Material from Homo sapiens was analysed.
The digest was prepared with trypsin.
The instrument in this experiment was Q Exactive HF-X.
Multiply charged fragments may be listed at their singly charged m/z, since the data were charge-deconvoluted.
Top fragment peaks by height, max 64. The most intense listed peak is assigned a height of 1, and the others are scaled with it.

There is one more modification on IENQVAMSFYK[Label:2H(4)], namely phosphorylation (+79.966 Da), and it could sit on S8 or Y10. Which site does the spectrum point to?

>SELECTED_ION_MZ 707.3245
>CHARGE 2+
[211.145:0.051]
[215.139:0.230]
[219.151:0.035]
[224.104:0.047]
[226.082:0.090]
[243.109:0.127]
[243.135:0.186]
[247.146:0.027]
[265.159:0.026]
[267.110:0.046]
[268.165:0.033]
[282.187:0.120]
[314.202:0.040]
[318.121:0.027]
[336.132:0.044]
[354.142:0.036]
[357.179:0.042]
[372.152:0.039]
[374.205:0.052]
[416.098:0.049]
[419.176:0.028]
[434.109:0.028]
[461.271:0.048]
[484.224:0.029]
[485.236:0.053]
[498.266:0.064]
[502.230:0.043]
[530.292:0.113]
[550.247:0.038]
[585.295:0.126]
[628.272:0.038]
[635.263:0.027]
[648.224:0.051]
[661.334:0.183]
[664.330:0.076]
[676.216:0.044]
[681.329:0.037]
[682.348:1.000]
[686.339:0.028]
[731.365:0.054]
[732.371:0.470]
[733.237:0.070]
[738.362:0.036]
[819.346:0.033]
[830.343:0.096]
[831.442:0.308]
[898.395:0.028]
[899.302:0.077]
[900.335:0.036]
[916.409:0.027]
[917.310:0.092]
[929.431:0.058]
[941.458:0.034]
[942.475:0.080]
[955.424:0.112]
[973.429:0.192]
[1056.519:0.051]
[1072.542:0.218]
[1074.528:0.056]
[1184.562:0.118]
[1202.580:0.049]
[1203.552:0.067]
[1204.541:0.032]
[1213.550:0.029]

The modification resides on S8; written in full, IENQVAMS[Phospho]FYK[Label:2H(4)]. A fit to y2 at 314.202 and y3 at 461.271 is obtained with S8 and not with Y10.

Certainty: secure, 99%
Assigned peaks: y6-H3PO4 (732.371), y7-H3PO4 (831.442), a2 (215.139), b2 (243.135), y5-H3PO4 (661.334), y4-H3PO4 (530.292), y6 (830.343), b4 (485.236), y10-H3PO4 (1202.580), y3 (461.271), b3 (357.179), y2 (314.202), internal ENQ (372.152), y4 (628.272), internal ENQ-H2O (354.142)